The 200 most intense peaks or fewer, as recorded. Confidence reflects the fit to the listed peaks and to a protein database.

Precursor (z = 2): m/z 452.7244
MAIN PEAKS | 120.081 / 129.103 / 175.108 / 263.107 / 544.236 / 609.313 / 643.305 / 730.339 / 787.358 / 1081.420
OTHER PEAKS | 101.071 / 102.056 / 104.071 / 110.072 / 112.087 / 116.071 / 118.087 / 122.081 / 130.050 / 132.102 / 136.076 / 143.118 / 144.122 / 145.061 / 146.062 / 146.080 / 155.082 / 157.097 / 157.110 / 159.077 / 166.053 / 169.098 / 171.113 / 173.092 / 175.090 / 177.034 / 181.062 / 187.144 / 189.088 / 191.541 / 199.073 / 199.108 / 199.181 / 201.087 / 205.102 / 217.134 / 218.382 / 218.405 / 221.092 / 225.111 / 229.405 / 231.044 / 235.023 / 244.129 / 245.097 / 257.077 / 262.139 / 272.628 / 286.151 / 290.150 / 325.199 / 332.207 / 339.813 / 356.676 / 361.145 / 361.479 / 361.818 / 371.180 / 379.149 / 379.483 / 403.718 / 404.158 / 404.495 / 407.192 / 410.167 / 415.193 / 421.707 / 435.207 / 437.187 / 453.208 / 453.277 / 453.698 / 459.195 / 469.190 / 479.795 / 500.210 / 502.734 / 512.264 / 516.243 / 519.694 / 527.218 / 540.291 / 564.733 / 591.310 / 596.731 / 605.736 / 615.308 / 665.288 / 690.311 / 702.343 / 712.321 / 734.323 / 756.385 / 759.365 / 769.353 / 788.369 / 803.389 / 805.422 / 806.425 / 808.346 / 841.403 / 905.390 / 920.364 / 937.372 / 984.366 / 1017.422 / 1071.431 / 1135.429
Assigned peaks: 118.087 = y(1)+ +V | 175.108 = y(2)+ +G | 262.139 = y(3)+ +S | 286.151 = b(2)+ +RE | 415.193 = b(3)+ +E | 544.236 = b(4)+ +E | 643.305 = b(5)+ +V | 730.339 = b(6)+ +S | 787.358 = b(7)+ +G | 157.097 = y(2)-H2O+ | 244.129 = y(3)-H2O+ | 712.321 = b(6)-H2O+ | 769.353 = b(7)-H2O+ | 516.243 = a(4)+ | 615.308 = a(5)+ | 702.343 = a(6)+ | 759.365 = a(7)+ | 102.056 = E immonium | 112.087 = R-NH3 immonium
Likeliest peptide: REEEVSGV (almost certain)
Chemical formula: C36H61N11O16 | Precursor error: +4.9 ppm | Explained intensity: 33% | Backbone bonds with an ion: 6 of 7 | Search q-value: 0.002 | Protein: E3 SUMO-protein ligase CBX4 (CBX4, O00257) | Position in protein: 328-335 | Observed mass: 903.434 Da

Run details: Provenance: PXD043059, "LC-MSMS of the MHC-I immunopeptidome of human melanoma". Species: Homo sapiens. The study maps the MHC class I immunopeptidome of human melanoma to identify tumor antigens for immunotherapy. HLA class I-bound peptides were immunopurified and sequenced by LC-MS/MS, and the peptides were identified against sample-specific databases built from RNA-sequencing. The deposited runs come from several melanoma samples (cell lines or tumor tissues), each injected once or twice, with no treatment groups. Experimental condition: extract: MHC class I immunoprecipitated peptides. Was there a digestion step? No, the peptides were measured without protease treatment. MS/MS acquired on orbitrap.